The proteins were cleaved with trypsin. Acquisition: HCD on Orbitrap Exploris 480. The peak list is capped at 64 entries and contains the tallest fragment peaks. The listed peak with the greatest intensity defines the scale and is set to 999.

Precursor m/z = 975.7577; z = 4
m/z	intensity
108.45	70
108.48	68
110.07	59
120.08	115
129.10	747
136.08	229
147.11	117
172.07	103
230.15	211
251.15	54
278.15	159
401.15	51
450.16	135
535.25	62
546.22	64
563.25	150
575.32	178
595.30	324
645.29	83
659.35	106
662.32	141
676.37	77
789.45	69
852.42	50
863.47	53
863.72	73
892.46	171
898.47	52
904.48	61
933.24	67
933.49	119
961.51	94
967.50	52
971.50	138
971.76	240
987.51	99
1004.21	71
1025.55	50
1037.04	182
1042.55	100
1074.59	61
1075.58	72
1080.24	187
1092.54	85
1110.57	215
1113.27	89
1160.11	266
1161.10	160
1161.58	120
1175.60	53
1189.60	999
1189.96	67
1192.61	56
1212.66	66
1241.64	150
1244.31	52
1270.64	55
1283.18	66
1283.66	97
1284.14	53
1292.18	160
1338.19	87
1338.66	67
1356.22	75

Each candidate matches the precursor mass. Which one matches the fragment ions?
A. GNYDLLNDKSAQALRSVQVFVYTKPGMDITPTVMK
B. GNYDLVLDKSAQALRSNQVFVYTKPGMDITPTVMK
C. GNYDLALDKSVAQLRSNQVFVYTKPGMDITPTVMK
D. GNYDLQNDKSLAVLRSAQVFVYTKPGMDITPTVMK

Choice B (GNYDLVLDKSAQALRSNQVFVYTKPGMDITPTVMK). Match counts for b and y ions: 22 for A, 26 for B, 21 for C and 21 for D.

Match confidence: secure, 99%
Peak labels:
y11: 1189.60
y1-H2O: 129.10
y11++: 595.30
b21++: 1160.11
p-NH3++++ iso1: 971.76
imm(Y): 136.08
b20++: 1110.57
int TK: 230.15
y29+++: 1080.24
b19++: 1037.04
y5: 575.32
b23++: 1292.18
y2: 278.15
b5: 563.25
b22++: 1241.64
b6: 662.32
p-NH3++++: 971.50
b4: 450.16
y1: 147.11
imm(F): 120.08
y12++: 659.35
b2: 172.07
y28+++: 1042.55
b18++: 987.51
b23-NH3++: 1283.66
y26+++: 961.51
y30+++: 1113.27
y10: 1092.54
b6-NH3: 645.29
y6: 676.37
b24++: 1356.22
y27+++: 1004.21
y7: 789.45
b5-NH3: 546.22
a5: 535.25
y8: 904.48
int PGMD: 401.15